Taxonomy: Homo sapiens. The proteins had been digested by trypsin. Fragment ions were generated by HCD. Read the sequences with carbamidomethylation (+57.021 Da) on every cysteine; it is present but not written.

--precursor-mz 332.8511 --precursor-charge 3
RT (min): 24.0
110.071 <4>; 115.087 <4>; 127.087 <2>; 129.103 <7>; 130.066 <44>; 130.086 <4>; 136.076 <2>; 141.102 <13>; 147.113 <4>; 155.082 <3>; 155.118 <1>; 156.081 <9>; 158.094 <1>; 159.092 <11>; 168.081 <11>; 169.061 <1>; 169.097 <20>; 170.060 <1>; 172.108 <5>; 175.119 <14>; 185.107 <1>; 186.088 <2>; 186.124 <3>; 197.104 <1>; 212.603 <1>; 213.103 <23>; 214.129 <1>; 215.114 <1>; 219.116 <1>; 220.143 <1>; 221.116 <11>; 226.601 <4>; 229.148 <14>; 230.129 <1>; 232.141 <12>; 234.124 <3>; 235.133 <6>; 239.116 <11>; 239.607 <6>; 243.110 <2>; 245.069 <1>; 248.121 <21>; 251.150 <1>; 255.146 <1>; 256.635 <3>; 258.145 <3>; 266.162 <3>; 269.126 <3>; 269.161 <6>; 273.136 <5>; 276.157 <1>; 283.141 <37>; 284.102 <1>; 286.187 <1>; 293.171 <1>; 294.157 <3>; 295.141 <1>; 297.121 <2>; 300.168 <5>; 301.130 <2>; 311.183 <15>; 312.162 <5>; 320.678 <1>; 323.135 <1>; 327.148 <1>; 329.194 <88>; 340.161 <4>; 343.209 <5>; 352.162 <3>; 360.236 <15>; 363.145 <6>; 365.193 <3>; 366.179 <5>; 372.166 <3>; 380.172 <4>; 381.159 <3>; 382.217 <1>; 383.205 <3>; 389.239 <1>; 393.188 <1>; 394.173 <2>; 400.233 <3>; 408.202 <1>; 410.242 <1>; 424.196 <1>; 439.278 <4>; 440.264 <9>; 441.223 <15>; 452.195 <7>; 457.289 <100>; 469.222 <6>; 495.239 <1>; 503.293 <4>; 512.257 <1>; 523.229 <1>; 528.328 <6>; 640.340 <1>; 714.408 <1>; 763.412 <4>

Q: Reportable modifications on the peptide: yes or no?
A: No, none to report.

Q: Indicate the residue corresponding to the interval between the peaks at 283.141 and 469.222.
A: Measured gap 186.081 versus residue mass 186.079: a match to tryptophan (W).

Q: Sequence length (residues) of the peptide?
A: The peptide has 9 residues.

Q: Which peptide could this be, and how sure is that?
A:
1) PANWAPGRK [almost certain]

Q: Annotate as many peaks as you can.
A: y1-H2O = 129.103, y1-NH3 = 130.086, a2 = 141.102, y1 = 147.113, Imm-W = 159.092, b2 = 169.097, y3-NH3²⁺ = 172.108, y4²⁺ = 229.148, a3 = 255.146, b3 = 283.141, y2-NH3 = 286.187, int PGR = 311.183, y3-NH3 = 343.209, y3 = 360.236, int ANW = 372.166, y4-H2O = 439.278, y4-NH3 = 440.264, a4 = 441.223, b4-NH3 = 452.195, y4 = 457.289, b4 = 469.222, b5-NH3 = 523.229, y5 = 528.328, y6 = 714.408

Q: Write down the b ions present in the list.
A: b2, b3 and b4.

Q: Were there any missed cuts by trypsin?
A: The peptide has 1, after R8.